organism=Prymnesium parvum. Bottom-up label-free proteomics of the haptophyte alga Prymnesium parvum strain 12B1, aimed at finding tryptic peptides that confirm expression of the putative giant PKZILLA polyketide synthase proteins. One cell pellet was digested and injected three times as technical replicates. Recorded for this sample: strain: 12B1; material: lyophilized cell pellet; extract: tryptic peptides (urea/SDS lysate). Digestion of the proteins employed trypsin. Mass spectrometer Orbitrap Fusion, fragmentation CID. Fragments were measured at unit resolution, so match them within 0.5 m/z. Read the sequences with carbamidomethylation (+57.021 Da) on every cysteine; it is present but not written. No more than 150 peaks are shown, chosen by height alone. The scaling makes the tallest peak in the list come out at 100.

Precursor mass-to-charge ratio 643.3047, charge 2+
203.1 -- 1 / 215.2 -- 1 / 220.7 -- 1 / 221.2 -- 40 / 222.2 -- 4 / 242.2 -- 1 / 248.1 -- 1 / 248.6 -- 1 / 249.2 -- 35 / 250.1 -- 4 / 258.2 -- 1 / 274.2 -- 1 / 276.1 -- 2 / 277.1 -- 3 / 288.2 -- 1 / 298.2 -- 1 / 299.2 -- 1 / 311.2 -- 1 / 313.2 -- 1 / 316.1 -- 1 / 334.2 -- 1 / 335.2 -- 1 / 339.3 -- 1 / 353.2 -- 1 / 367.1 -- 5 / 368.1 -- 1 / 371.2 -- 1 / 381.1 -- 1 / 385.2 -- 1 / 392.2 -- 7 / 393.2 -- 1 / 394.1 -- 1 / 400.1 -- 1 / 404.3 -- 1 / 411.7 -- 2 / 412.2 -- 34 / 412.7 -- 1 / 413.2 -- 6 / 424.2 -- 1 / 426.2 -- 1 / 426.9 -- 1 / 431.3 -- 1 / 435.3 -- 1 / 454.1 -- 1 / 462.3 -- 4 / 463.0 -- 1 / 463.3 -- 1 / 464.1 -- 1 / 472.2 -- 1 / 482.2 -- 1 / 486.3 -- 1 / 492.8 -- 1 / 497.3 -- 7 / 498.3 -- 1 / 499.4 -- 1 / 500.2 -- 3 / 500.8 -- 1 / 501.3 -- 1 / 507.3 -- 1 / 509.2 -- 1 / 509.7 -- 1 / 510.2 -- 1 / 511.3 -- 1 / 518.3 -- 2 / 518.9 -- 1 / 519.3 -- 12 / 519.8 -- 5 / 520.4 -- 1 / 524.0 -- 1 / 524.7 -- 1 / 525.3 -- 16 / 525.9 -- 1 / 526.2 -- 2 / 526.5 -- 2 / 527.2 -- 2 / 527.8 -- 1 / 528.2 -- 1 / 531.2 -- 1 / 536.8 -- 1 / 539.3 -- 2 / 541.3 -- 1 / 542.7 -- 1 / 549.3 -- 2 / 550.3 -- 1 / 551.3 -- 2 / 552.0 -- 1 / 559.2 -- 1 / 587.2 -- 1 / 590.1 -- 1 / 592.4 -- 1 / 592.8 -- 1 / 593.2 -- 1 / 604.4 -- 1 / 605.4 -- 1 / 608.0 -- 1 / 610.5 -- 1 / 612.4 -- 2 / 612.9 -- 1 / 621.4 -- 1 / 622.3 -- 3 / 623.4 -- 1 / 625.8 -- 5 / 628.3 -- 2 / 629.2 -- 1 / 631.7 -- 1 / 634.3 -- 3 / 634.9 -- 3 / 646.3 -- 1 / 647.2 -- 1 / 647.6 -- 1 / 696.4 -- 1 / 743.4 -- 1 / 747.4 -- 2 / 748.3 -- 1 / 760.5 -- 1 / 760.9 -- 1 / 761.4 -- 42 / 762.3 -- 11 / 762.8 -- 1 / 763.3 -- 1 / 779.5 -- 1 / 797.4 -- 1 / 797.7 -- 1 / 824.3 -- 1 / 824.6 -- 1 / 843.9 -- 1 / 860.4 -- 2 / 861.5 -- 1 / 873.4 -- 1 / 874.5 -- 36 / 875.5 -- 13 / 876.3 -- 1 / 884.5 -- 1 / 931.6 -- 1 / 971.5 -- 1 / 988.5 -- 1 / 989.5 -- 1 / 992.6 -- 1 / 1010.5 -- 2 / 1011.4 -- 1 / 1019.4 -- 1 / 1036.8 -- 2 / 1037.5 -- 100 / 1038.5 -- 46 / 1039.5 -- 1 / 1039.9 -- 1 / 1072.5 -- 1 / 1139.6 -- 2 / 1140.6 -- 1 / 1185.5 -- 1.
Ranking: {"TFYIDPSWEK": "99%"}
Mods: none
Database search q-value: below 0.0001
Protein: Uncharacterized protein (AB1Y20_020492, A0AB34JZH5)
Residues: 229-238
Taxon: Prymnesium parvum
Precursor neutral mass: 1284.595 Da
Stretches of unproven order: T1-F2, D5-P6, W8-E9
Peak identities: y3 = 462.3, y4 = 549.3, y6 = 761.4, y7 = 874.5, y8 = 1037.5, y8++ = 519.3, b2 = 249.2, b3 = 412.2, b4 = 525.3, b9 = 1139.6, y5-H2O = 628.3, b5-H2O = 622.3, a2 = 221.2, a4 = 497.3, precursor-H2O++ = 634.3, y4 isotope = 550.3, b5-H2O isotope = 623.4, y5-H2O isotope = 629.2, y6 isotope = 762.3, y7 isotope = 875.5, y8 isotope = 1038.5, b9 isotope = 1140.6